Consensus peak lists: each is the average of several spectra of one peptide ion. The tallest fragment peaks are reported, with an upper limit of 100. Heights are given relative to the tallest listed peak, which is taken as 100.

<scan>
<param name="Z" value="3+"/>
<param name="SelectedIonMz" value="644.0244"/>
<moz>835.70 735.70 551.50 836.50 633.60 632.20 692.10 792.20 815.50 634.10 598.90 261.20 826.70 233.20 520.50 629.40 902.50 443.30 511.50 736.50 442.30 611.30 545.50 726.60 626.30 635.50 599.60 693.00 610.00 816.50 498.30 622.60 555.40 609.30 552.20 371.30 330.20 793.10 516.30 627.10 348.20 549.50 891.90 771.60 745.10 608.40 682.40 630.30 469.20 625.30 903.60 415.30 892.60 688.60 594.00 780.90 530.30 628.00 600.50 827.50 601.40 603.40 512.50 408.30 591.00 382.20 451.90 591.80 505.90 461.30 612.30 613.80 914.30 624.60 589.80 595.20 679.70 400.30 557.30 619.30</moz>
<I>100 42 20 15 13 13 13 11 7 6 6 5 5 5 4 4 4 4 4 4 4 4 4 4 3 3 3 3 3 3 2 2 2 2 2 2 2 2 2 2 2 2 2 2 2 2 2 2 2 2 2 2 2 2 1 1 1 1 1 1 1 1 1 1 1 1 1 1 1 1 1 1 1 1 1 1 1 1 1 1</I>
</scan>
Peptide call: FLSISVPFHSPYLAPVR, 99%
PTMs: none
Calculated monoisotopic mass: 1929.0513 Da
Matched intensity: 61%
Bond coverage: 9 of 16
Order not shown by the fragments: F1-L2, V6-H9, P11-Y12, P15-R17
Ions assigned: a2 233.20, b2 261.20, b3-H2O 330.20, y3 371.30, y4 442.30, y15-H2O^3 551.50, y5 555.40, b6-H2O 629.40, b6-H2O iso1 630.30, y11-H2O^2 633.60, y12^2 692.10, y13^2 735.70, y14^2 792.20, y7 815.50, y7 iso1 816.50, y15^2 835.70, y8 902.50, y8 iso1 903.60

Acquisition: In terms of species, the sample is from Schizosaccharomyces pombe. The spectra were recorded with CID fragmentation. Fragment m/z values are accurate only to about 0.5.